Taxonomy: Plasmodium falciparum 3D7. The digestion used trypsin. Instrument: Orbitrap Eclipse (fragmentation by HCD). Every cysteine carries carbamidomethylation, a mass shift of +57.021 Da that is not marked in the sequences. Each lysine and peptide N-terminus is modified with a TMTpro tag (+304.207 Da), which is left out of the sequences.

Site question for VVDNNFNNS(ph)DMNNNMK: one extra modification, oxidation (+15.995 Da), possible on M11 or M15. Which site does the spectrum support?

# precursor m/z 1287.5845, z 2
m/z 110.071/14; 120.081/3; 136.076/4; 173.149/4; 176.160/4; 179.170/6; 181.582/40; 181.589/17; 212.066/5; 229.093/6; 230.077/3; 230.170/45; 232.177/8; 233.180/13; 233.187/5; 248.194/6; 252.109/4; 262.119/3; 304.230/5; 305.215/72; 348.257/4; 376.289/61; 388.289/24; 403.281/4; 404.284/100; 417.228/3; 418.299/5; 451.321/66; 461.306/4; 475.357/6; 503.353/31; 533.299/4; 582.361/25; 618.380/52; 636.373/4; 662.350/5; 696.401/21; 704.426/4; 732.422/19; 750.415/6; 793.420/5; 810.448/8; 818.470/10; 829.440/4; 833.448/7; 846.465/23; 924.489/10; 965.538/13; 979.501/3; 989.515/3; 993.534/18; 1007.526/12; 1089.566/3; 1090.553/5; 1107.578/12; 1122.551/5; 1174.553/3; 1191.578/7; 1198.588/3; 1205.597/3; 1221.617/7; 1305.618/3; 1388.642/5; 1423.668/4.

Ion evidence (y2 at 582.361, y3 at 696.401 and y5 at 924.489) fits M11, not M15. Position of the modification: M11. Written out: VVDNNFNNS(ph)DM(ox)NNNMK.

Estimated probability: 0.99
Fragment matches:
120.081: imm F
229.093: internal NN
230.077: internal DN
262.119: internal NF
305.215: intact tag
376.289: a1
404.284: b1
451.321: y1
475.357: a2
503.353: b2
582.361: y2
618.380: b3
696.401: y3
704.426: a4
732.422: b4
793.420: y4-NH3
810.448: y4
818.470: a5
829.440: b5-NH3
846.465: b5
924.489: y5
965.538: a6
993.534: b6
1007.526: y6-CH4SO
1089.566: b7-H2O
1090.553: b7-NH3
1107.578: b7
1122.551: y7-CH4SO
1221.617: b8